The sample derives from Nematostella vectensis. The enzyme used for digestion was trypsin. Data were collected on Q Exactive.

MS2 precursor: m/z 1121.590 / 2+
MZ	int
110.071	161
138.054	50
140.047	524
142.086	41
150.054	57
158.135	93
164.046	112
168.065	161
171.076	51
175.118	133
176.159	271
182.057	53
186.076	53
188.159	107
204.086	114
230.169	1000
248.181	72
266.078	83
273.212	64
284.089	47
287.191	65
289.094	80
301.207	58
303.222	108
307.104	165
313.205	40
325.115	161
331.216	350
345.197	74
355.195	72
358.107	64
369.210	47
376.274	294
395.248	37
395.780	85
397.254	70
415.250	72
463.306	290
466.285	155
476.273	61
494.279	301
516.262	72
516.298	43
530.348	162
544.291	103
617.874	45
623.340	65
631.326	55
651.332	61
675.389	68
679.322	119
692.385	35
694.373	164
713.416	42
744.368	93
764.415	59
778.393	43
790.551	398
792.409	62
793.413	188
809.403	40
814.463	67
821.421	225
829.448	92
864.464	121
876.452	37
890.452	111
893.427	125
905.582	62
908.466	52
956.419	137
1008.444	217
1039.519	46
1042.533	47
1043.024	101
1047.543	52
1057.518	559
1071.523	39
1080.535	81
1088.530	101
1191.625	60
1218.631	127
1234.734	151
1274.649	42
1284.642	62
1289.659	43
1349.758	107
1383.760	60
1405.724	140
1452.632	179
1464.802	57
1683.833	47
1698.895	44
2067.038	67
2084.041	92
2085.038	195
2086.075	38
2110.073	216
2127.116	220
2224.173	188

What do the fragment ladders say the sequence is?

The precursor at m/z 1121.590, charge 2+, has a neutral mass of 2241.165 Da.

y ladder as read from the C-terminus, with water plus a proton (19.018) as the base:
y1 376.274: +357.256 = K(+229.16)
y3 790.551: +414.277 = maybe G + K(+229.16); order not shown
y4 905.582: +115.031 = D
y(n) 1234.734: +329.152 = a gap, left open
y(n) 1349.758: +115.024 = D
y(n) 1464.802: +115.044 = D
y(n) 1698.895: +234.093 = maybe A + Y, or F + S, or H + P; order not shown
Whole peptide (MH+) minus the last y ion: 543.28 = a gap, left open

The b series is read from the N-terminus and starts from a proton (1.007):
b1 301.207: +300.200 = A with the terminal +229.16
b2 415.250: +114.043 = N
b3 544.291: +129.041 = E
b4 631.326: +87.035 = S
b5 778.393: +147.067 = F
b6 893.427: +115.034 = D
b7 1008.444: +115.017 = D
b(n) 1452.632: +444.188 = a gap, left open
Beyond the last b ion, up to the whole peptide (MH+, less water): 771.53 = a gap, left open

Sequence with mass gaps: (tmt)-ANESFDD[329.152]D[414.277]K(tmt).

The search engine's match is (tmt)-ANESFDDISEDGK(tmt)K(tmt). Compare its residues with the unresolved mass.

ISE accounts for the 329.152 gap (calc. 329.159).
GK(tmt) accounts for the 414.277 gap (calc. 414.279).
Calculated mass 2241.173 Da; observed 2241.165 Da.

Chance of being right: 99%
Ions assigned: 230.169 [tag ion], 273.212 [a1+], 301.207 [b1+], 376.274 [y1+], 415.250 [b2+], 516.298 [a3+], 544.291 [b3+], 617.874 [y7++], 631.326 [b4+], 675.389 [y8++], 778.393 [b5+], 790.551 [y3+], 893.427 [b6+], 905.582 [y4+], 1008.444 [b7+], 1234.734 [y7+], 1349.758 [y8+], 1452.632 [b11+], 1464.802 [y9+], 1698.895 [y11+]